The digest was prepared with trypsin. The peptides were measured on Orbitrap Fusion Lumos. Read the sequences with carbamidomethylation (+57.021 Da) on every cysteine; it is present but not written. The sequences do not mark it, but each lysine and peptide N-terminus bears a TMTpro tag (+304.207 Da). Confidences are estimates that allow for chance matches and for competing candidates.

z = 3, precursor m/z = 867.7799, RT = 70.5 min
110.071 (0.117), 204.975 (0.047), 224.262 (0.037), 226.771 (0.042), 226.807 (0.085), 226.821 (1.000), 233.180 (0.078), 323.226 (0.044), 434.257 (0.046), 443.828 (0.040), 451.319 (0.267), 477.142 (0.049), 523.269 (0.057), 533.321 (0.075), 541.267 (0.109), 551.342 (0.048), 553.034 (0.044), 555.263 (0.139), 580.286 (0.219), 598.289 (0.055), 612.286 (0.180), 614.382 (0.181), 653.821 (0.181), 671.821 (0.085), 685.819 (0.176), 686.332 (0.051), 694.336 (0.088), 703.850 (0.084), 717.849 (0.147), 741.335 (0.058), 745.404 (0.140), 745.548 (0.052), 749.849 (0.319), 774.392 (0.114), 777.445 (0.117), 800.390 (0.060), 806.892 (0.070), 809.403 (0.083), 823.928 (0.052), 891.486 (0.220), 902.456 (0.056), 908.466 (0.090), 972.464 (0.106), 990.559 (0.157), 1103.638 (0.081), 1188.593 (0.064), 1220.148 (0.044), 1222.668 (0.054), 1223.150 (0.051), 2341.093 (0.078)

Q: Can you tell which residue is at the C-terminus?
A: Lysine (K).

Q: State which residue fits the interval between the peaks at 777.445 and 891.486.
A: The gap comes to 114.041. The residue that fits is asparagine (N), residue mass 114.043.

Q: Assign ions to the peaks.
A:
y1 451.319
y2 614.382
y3 777.445
y4 891.486
y5 990.559
y6 1103.638
b1 434.257
b2 533.321
b4 809.403
b5 972.464
b6++ 555.263
b7++ 612.286
b8++ 685.819
b9++ 749.849
b4-CH4SO 745.404
b5-CH4SO 908.466
b9-NH3++ 741.335
imm(H) 110.071

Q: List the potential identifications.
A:
1. EVM(+15.99)EYHNFQLVNYYK 99%

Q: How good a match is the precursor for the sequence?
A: The calculated m/z equals 867.7816; accordingly, the error equals -2.0 ppm.

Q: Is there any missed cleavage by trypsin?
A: None.

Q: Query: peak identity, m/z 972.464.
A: At m/z 972.464 the ion is b5, which denotes the first 5 residues (EVMEY), charge 1+.

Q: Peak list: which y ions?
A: y1, y2, y3, y4, y5 and y6.